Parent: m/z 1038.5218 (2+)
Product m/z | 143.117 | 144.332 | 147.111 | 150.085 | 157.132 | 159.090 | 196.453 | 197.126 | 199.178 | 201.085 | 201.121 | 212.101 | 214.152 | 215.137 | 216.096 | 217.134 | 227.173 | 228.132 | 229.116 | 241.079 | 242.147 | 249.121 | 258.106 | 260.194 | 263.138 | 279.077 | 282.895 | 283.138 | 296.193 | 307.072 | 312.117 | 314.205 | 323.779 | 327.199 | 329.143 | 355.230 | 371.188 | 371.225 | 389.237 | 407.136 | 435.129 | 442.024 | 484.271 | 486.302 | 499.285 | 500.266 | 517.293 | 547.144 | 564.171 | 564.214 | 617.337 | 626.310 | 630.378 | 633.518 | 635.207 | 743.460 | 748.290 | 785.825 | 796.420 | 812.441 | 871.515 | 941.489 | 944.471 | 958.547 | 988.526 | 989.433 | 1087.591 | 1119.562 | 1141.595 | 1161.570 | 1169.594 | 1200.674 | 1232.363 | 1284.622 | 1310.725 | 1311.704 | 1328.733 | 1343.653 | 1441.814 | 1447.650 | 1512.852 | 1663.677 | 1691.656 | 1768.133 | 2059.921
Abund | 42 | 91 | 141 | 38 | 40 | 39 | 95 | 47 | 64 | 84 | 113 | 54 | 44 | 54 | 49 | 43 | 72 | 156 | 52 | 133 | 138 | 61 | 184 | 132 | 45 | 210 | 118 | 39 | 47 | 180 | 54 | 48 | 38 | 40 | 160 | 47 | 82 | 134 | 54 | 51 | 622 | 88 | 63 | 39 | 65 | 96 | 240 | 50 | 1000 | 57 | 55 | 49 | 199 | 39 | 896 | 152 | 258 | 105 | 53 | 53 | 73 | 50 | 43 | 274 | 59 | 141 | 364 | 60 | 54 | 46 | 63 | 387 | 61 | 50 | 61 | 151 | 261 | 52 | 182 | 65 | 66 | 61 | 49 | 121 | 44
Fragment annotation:
- y1, 147.111
- y2, 260.194
- y3, 389.237
- y4, 517.293
- y5, 630.378
- y6, 743.460
- y7, 871.515
- y8, 958.547
- y9, 1087.591
- y10, 1200.674
- y11, 1328.733
- y12, 1441.814
- y13, 1512.852
- b2, 307.072
- b3, 435.129
- b4, 564.171
- b5, 635.207
- b6, 748.290
- b8, 989.433
- y3-H2O, 371.225
- y4-H2O, 499.285
- y4-NH3, 500.266
- y11-H2O, 1310.725
- y11-NH3, 1311.704
- y14-H2O 2+, 812.441
- b4-NH3, 547.144
- a2, 279.077
- a3, 407.136
- LL-CO internal, 199.178
- EA internal, 201.085
- LQ-CO internal, 214.152
- SQ internal, 216.096
- LL internal, 227.173
- LQ internal, 242.147
- QE internal, 258.106
- QEA internal, 329.143
- LQL internal, 355.230
- QLE internal, 371.188
- LQLE internal, 484.271
Best hit: C(+39.99)YQEALQLESQLLQELK
Estimated probability: 0.75
Other candidates: none of these (0.25)
Precursor neutral mass: 2075.029 Da

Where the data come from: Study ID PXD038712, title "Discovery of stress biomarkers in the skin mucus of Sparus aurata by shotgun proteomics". The sample is from Sparus aurata. Sample conditions: material: skin mucus; treatment: repeated net-handling. enzyme=trypsin. Measurements were performed with Q Exactive as the instrument.